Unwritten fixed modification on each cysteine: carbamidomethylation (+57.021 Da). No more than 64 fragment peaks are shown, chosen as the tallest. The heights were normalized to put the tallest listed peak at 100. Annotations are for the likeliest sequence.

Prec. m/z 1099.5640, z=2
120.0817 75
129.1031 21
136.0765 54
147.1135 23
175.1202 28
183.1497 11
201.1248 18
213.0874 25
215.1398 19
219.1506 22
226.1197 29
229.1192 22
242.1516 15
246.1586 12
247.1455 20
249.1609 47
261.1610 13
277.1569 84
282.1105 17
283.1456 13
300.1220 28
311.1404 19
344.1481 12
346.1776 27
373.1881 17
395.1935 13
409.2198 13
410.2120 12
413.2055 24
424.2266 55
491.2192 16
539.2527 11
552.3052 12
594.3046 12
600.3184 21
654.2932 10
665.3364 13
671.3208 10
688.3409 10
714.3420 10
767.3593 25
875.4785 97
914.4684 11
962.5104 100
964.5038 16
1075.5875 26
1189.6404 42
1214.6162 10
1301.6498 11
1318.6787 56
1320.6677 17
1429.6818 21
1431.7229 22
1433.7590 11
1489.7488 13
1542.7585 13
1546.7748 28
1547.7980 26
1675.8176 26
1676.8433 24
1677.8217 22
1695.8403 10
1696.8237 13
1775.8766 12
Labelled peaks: y1 (175.1202); y2 (246.1586); y3 (409.2198); y5 (594.3046); y6 (665.3364); y8 (875.4785); y9 (962.5104); y10 (1075.5875); y11 (1189.6404); y12 (1318.6787); y14 (1546.7748); y15 (1675.8176); b2 (277.1569); b3 (424.2266); b6 (767.3593); y12-NH3 (1301.6498); a2 (249.1609); int LS (201.1248); int FV-CO (219.1506); int VE (229.1192); int FV (247.1455); int YF-CO (283.1456); int YF (311.1404); int VED (344.1481); int YFV (410.2120); int FVED (491.2192); int YFVE (539.2527); imm F (120.0817); imm Y (136.0765)
Best hit: IYFVEDIENLSPLANAYAR (99%)
Mods: none | Matched intensity: 62% | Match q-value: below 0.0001 | Organism: Candida albicans | Residues the ladder does not order: I1-Y2, P12-L13, N15-A16

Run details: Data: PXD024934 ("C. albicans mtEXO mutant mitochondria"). The origin of the sample is Candida albicans. Recorded for this sample: material: isolated mitochondria; extract: FASP trypsin digest. The sample was digested using trypsin. Instrument: LTQ Orbitrap Elite; fragmentation: HCD.